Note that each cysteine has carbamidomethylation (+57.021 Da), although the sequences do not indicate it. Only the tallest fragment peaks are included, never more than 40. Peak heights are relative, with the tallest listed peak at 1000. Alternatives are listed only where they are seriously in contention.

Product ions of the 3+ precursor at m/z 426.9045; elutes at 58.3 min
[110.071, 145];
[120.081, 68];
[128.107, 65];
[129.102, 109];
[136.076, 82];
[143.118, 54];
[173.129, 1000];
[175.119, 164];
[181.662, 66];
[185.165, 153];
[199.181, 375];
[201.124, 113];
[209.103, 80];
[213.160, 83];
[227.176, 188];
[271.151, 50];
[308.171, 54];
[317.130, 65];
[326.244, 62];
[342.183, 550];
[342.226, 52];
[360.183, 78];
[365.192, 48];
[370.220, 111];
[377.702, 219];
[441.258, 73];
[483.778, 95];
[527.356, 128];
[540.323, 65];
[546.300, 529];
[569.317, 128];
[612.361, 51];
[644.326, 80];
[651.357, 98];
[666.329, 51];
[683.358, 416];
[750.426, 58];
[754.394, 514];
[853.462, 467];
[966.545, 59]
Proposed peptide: CGVVLVGPHGVGK, probability 90%
Mass error: +0.2 ppm | Explained intensity: 7% | Organism: Mycobacterium tuberculosis | Order not shown by the fragments: C1-V3, V4-L5, G7-K13
Fragment annotation: 651.357: y7, 750.426: y8, 317.130: b3, 129.102: y1-H2O, 110.071: immonium H
Probably co-isolated: TVLIVAHGNSLR [z=3] - 175.119: y1, 201.124: b2, 546.300: y5, 683.358: y6, 754.394: y7, 853.462: y8, 966.545: y9

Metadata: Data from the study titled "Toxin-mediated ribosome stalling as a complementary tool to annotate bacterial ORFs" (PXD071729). Organism of origin: Mycobacterium tuberculosis H37Rv. The enzyme used for digestion was trypsin. Measured on Orbitrap Eclipse.